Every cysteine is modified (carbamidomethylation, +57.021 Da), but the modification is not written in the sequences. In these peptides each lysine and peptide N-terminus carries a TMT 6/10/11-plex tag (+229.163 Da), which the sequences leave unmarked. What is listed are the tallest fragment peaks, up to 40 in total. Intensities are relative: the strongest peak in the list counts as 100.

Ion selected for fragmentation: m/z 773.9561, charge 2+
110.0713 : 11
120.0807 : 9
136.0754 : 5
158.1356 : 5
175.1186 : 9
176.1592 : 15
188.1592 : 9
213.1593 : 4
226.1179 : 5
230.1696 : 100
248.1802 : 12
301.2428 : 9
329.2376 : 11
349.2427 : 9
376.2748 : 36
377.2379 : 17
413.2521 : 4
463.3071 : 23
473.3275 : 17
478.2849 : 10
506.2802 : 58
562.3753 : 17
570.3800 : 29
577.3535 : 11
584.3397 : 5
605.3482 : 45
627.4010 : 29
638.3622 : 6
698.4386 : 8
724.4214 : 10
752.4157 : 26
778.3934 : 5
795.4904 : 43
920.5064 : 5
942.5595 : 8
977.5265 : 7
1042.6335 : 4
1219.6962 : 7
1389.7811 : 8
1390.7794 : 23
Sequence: FEVFPAGPPK
Probability: 99%
Also possible: none
Modified residues: only the fixed ones
Elemental formula: C70[13C]8H117N13[15N]2O17
Calculated mass: 1545.8961 Da
Bond coverage: 9 of 9
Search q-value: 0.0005
Organism: Nematostella vectensis
Peak identities: {"immonium F": 120.0807, "int PAG": 226.1179, "cleaved tag": 230.1696, "a1": 349.2427, "y1": 376.2748, "b1": 377.2379, "y2": 473.3275, "a2": 478.2849, "b2": 506.2802, "y3": 570.3800, "a3": 577.3535, "b3": 605.3482, "y4": 627.4010, "y5": 698.4386, "a4": 724.4214, "b4": 752.4157, "y6": 795.4904, "b6": 920.5064, "y7": 942.5595, "b7": 977.5265}

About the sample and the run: Derived from Nematostella vectensis. Peptides were produced with trypsin as the protease. Spectra from Q Exactive.